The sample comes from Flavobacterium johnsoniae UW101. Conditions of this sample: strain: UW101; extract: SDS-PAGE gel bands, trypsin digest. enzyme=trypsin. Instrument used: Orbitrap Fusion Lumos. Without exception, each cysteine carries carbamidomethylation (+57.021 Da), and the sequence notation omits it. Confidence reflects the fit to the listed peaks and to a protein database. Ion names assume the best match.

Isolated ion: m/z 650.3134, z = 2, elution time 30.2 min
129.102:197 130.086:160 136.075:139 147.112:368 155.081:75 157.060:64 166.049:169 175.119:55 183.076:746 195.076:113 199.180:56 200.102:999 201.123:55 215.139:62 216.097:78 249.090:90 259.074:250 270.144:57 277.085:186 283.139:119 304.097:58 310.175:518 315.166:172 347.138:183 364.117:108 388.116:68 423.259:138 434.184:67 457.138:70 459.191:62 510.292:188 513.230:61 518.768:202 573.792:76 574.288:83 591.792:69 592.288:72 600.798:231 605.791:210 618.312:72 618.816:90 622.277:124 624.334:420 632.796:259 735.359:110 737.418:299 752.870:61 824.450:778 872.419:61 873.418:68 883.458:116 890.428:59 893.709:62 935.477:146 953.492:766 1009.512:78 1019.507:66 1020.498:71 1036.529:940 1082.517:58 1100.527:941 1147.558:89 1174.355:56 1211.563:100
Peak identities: [(147.112, "y(1)"), (310.175, "y(2)"), (423.259, "y(3)"), (510.292, "y(4)"), (624.334, "y(5)"), (737.418, "y(6)"), (824.450, "y(7)"), (953.492, "y(8)"), (1100.527, "y(9)"), (200.102, "b(2)"), (347.138, "b(3)"), (129.102, "y(1)-H2O"), (130.086, "y(1)-NH3"), (935.477, "y(8)-H2O"), (1036.529, "y(9)-CH4SO"), (1082.517, "y(9)-H2O"), (1211.563, "y(10)-NH3"), (605.791, "y(10)-H2O^2+"), (183.076, "b(2)-NH3"), (283.139, "b(3)-CH4SO"), (618.312, "parent-CH4SO^2+"), (201.123, "int. SL"), (249.090, "int. M[Oxidation]E-CO"), (259.074, "int. M[Oxidation]E-H2O"), (277.085, "int. M[Oxidation]E"), (315.166, "int. SLN"), (364.117, "int. M[Oxidation]ES"), (136.075, "imm Y"), (618.816, "parent-CH4SO^2+ 13C")]
Sequence: AQM[Oxidation]ESLNSLYK, 99%
Modified residues: oxidation on M3 | Molecular formula: C55H90N14O20S | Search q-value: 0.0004 | From protein: GldL (gldL, A5FIS9) | Location: 153-163 | Measured neutral mass: 1298.612 Da | Order not shown by the fragments: A1-Q2